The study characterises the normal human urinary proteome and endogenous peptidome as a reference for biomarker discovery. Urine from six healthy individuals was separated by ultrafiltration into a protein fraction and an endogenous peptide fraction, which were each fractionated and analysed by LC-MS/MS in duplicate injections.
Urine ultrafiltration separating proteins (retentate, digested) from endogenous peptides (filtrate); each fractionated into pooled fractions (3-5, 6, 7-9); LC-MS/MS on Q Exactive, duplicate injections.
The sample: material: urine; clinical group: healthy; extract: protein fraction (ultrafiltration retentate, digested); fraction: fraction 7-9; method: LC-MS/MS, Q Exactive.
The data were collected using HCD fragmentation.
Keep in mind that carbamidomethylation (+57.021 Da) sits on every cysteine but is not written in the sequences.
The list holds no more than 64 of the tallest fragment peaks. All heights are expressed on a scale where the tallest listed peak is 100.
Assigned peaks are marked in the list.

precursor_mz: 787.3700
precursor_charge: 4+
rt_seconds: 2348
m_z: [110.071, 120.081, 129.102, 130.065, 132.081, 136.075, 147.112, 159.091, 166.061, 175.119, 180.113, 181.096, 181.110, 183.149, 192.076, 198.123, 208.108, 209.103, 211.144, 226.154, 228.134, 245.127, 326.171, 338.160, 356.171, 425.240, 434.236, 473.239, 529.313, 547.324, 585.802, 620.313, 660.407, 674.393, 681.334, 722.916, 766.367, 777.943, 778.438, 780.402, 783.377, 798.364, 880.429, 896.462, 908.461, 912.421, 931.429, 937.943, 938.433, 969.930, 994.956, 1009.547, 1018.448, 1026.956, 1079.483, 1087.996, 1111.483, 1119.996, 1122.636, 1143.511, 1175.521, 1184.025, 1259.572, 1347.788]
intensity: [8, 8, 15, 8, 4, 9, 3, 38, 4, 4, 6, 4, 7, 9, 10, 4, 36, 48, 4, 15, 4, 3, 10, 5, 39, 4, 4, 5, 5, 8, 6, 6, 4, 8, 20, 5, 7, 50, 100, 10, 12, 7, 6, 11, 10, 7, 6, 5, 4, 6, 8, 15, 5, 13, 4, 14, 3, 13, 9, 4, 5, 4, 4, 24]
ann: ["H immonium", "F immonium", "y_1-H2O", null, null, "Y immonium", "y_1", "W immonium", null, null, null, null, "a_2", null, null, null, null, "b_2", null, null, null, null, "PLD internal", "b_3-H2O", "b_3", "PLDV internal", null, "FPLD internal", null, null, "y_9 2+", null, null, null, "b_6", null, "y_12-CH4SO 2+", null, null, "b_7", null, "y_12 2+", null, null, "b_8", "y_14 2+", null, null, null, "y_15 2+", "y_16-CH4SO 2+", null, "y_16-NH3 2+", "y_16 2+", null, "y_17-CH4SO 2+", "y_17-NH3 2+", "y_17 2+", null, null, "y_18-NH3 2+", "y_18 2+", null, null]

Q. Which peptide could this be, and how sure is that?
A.
- AHFPLDVQWNDLDYM(ox)DSRRDFTFNK	very strong